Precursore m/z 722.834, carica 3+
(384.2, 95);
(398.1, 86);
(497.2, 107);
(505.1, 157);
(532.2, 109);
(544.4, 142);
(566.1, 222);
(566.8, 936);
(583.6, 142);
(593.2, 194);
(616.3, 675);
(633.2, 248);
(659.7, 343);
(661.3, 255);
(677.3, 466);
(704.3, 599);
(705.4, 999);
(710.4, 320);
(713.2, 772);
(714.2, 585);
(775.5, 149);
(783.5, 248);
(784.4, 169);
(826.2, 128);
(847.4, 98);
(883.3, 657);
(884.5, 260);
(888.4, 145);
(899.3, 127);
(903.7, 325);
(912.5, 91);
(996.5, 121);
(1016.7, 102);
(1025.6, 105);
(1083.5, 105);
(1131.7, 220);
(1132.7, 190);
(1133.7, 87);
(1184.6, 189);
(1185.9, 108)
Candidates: unidentified
Measured neutral mass: 2165.480 Da

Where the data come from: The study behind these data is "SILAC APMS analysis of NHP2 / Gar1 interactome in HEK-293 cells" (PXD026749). Sample from Homo sapiens. The sample: strain: HEK293 Flp-In T-REx; material: GFP-Trap immunoprecipitate from whole-cell extract; treatment: doxycycline induction of GFP-tagged bait; time: 3 h induction; extract: SDS-PAGE gel slices, in-gel trypsin digest; mixed silac conditions: parental control cells (light), GFP-NHP2 (medium), GFP-GAR1 (heavy). Enzyme: trypsin. The instrument used was LTQ Orbitrap Elite. Low-resolution MS/MS; allow 0.5 m/z on fragment masses.